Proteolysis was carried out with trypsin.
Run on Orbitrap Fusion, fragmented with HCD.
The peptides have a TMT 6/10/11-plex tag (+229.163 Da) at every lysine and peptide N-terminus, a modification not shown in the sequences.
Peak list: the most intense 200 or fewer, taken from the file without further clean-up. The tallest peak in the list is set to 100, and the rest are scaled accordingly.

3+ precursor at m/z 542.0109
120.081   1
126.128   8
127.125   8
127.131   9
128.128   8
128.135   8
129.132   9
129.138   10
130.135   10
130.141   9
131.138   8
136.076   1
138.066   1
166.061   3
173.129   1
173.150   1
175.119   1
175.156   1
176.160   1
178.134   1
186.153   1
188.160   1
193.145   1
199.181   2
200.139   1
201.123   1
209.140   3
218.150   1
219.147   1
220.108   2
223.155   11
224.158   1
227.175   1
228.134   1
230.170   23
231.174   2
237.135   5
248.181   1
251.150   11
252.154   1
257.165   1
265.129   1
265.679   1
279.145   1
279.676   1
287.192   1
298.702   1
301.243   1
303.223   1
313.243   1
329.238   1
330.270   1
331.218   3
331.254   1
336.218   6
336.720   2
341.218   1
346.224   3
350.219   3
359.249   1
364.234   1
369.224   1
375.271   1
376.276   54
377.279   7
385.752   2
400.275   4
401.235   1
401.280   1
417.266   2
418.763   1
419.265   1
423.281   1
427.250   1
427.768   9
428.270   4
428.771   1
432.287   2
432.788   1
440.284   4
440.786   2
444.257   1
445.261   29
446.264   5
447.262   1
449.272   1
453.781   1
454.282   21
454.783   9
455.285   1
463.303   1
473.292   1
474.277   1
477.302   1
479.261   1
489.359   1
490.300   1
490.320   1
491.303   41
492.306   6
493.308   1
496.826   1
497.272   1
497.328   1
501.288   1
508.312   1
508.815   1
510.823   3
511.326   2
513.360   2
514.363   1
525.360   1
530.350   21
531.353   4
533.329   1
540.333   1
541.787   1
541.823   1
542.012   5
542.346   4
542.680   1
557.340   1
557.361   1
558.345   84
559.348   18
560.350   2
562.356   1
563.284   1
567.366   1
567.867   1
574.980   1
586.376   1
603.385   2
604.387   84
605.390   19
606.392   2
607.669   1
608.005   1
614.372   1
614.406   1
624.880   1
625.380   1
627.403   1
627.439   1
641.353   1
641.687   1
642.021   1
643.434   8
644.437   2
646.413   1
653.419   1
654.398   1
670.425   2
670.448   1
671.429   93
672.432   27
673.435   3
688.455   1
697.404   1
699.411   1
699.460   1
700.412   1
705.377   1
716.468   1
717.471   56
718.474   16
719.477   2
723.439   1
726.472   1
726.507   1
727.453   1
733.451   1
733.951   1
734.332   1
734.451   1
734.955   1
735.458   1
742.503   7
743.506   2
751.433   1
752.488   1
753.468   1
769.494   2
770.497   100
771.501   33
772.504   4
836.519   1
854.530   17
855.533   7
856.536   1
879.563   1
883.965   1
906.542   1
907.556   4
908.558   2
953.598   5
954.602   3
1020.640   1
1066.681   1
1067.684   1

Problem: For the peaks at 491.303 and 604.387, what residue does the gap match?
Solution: The match is leucine or isoleucine (L/I): gap 113.084, residue mass 113.084.

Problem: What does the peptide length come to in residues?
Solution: Its length is 10 residues.

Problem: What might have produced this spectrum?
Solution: TNIIVHLLDK
Probability correct: 0.99

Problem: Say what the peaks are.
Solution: 126.13 is reporter, 127.13 is reporter, 127.13 is reporter, 128.13 is reporter, 128.14 is reporter, 129.13 is reporter, 129.14 is reporter, 130.14 is reporter, 130.14 is reporter, 131.14 is reporter, 199.18 is int II-CO, 200.14 is int NI-CO, 209.14 is int VH-CO, 223.16 is int HL-CO, 224.16 is int HL-CO+i, 227.18 is int II, 228.13 is int NI, 230.17 is intact tag, 231.17 is intact tag+i, 237.14 is int VH, 251.15 is int HL, 252.15 is int HL+i, 303.22 is a1, 331.22 is b1, 341.22 is int NII, 350.22 is int IVH, 359.25 is y1-NH3, 364.23 is int HLL, 376.28 is y1, 377.28 is y1+i, 417.27 is a2, 418.76 is y5-H2O^2, 419.27 is y5-H2O^2+i, 427.25 is b2-H2O, 427.77 is y5^2, 428.27 is y5^2+i, 428.77 is y5^2+2i, 440.28 is int NIIV, 445.26 is b2, 446.26 is b2+i, 454.28 is b6^2, 454.78 is b6^2+i, 455.29 is b6^2+2i, 463.30 is int IIVH, 473.29 is y2-H2O, 474.28 is y2-NH3, 477.30 is y6^2, 479.26 is int HLLD, 491.30 is y2, 492.31 is y2+i, 493.31 is y2+2i, 510.82 is b7^2, 511.33 is b7^2+i, 530.35 is a3, 531.35 is a3+i, 540.33 is b3-H2O, 542.01 is precursor^3, 542.35 is precursor^3+i, 542.68 is precursor^3+2i, 558.35 is b3, 559.35 is b3+i, 560.35 is b3+2i, 567.37 is b8^2, 567.87 is b8^2+i, 586.38 is y3-H2O, 604.39 is y3, 605.39 is y3+i, 606.39 is y3+2i, 624.88 is b9^2, 625.38 is b9^2+i, 643.43 is a4, 644.44 is a4+i, 653.42 is b4-H2O, 654.40 is b4-NH3, 671.43 is b4, 672.43 is b4+i, 673.44 is b4+2i, 699.46 is y4-H2O, 717.47 is y4, 718.47 is y4+i, 719.48 is y4+2i, 742.50 is a5, 743.51 is a5+i, 752.49 is b5-H2O, 753.47 is b5-NH3, 770.50 is b5, 771.50 is b5+i, 772.50 is b5+2i, 836.52 is y5-H2O, 854.53 is y5, 855.53 is y5+i, 856.54 is y5+2i, 879.56 is a6, 907.56 is b6, 908.56 is b6+i, 953.60 is y6, 954.60 is y6+i, 1020.64 is b7, 1066.68 is y7, 1067.68 is y7+i

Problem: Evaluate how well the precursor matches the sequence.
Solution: With a calculated m/z of 542.0115, the error comes to -1.0 ppm.

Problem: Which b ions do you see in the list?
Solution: b1, b2, b3, b4, b5, b6, b7, b8 and b9.